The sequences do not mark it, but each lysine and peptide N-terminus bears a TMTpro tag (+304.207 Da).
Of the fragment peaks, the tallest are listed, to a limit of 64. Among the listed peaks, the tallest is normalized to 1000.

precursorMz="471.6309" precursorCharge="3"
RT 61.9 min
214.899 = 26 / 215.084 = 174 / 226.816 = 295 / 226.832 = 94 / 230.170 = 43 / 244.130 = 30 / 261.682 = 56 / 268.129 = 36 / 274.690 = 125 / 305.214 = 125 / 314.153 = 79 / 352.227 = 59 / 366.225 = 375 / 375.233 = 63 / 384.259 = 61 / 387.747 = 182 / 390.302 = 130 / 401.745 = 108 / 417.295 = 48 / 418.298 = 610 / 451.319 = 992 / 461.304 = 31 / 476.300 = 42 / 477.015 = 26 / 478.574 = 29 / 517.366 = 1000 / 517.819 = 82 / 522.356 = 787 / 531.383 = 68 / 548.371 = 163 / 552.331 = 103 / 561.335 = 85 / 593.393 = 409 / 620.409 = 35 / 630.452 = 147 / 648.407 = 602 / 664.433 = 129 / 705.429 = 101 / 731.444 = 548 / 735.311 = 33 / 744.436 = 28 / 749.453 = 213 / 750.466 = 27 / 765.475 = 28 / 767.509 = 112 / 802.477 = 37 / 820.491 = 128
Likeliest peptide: IVMTAAAK
Confidence in the match: 99%
Chemical formula: C51[13C]14H115N11[15N]4O16S | Calculated monoisotopic mass: 1411.8718 Da | Error: -0.7 ppm | Explained intensity: 67% | Backbone bonds with an ion: 7 of 7 | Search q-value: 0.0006 | Protein's organism: Bdellovibrio bacteriovorus | Neutral mass: 1411.871 Da | Order not fixed by the main ion series: none
Fragment assignments: 451.32 -> y1; 522.36 -> y2; 261.68 -> y2++; 593.39 -> y3; 664.43 -> y4; 765.48 -> y5; 418.30 -> b1; 517.37 -> b2; 648.41 -> b3; 749.45 -> b4; 820.49 -> b5; 731.44 -> b4-H2O; 802.48 -> b5-H2O; 390.30 -> a1; 620.41 -> a3; 244.13 -> internal TAA; 305.21 -> cleaved tag

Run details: Sample origin: Bdellovibrio bacteriovorus HD100. Sample conditions: strain: HD100 and K-12 MG1655; material: cell pellet; genotype: wild type; medium: Ca/HEPES buffer. Protein cleavage by trypsin. Analysis was carried out on Orbitrap Fusion Lumos.